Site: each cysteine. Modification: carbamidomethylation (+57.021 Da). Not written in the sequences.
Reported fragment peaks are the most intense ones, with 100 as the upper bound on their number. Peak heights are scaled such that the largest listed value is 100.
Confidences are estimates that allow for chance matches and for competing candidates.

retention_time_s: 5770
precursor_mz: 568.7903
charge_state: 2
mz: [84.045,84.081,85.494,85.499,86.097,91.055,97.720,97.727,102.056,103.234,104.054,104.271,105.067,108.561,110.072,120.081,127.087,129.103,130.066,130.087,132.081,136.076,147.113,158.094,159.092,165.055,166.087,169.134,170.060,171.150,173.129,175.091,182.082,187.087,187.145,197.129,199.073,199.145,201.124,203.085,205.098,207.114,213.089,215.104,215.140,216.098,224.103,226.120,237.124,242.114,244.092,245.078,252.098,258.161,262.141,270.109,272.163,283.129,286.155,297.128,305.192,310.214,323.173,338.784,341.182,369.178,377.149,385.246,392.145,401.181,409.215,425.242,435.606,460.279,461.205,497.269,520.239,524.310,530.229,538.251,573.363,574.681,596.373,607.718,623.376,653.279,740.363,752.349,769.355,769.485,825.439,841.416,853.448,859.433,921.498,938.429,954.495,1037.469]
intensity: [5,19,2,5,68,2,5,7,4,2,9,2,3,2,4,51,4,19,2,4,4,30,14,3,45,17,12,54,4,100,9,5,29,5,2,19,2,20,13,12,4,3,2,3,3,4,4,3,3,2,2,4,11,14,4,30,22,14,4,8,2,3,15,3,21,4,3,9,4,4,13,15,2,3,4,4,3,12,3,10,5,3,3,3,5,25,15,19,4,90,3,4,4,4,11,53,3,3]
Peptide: VVWVDEFDK
Certainty: 0.99
Modified residues: none; Theoretical neutral mass: 1135.5550 Da; Precursor mass error: +9.7 ppm
Marked peaks: Imm-E-H2O (84.045), Imm-K-NH3 (84.081), Imm-E (102.056), Imm-F (120.081), y1-H2O (129.103), y1-NH3 (130.087), y1 (147.113), Imm-W (159.092), a2 (171.150), b2 (199.145), y2 (262.141), internal DEF (392.145), internal WVD (401.181), y7-NH3²⁺ (461.205), y4-H2O (520.239), internal WVDE (530.229), y4 (538.251), y5 (653.279), y6 (752.349), y7 (938.429)
Probable co-eluting peptide: DGPVPVIDVVK/2 at m/z 569.33, with b3 (270.109), b4 (369.178), y4 (460.279), y5 (573.363), y7 (769.485)

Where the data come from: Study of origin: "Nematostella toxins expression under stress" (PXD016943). Derived from Nematostella vectensis. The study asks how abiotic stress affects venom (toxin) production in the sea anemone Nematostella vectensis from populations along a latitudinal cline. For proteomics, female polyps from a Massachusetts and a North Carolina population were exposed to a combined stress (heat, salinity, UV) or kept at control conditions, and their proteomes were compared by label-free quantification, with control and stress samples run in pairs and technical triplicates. Enzymatic digestion was performed using trypsin. The fragmentation method was HCD, and the measurements were made on Q Exactive.